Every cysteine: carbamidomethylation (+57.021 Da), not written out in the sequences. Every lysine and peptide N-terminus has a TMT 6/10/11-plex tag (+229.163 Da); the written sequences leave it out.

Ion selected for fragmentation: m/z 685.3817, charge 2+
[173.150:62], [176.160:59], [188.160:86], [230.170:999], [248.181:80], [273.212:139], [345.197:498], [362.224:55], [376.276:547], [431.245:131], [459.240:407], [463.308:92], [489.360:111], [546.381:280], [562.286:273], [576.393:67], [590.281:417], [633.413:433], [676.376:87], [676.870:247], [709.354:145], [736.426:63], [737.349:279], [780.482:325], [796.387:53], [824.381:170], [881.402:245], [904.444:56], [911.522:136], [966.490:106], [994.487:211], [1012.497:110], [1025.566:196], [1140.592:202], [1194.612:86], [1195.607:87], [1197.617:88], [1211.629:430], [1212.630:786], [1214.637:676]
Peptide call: DNMFSGLK
P(correct): 0.99
PTMs: only the fixed ones; Molecular formula: C55[13C]8H102N12[15N]2O17S; Calculated monoisotopic mass: 1368.7477 Da; Precursor error: +0.8 ppm; Share of listed intensity explained: 66%; Bonds covered: 7 of 7; From protein: Glucose-6-phosphate isomerase (Gpi, Q6P6V0); Protein positions: 82-89; Organism: Rattus norvegicus
Peak assignments: whole tag 230.170, b1 345.197, y1 376.276, a2 431.245, b2 459.240, y2 489.360, y3 546.381, a3 562.286, b3 590.281, y4 633.413, p-H2O++ 676.376, p-NH3++ 676.870, a4 709.354, b4 737.349, y5 780.482, a5 796.387, b5 824.381, b6 881.402, y6 911.522, a7 966.490, b7 994.487, y7 1025.566

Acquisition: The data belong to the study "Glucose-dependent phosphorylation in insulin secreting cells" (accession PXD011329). Derived from Rattus norvegicus. Digestion was done with trypsin. Mass spectrometer used: LTQ Orbitrap Elite.